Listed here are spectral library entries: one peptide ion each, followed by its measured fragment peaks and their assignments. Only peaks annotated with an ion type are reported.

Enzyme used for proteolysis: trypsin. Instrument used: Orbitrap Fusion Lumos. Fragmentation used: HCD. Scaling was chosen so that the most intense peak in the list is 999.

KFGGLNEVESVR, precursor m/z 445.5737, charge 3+
102.055 205 imm E
120.081 847 imm F
175.120 392 y1
358.163 363 internal-EVE
361.221 308 y3
472.254 183 y4-H2O
490.264 999 y4
503.299 120 b5
589.333 265 y5
746.386 287 b7
Estimated confidence: very high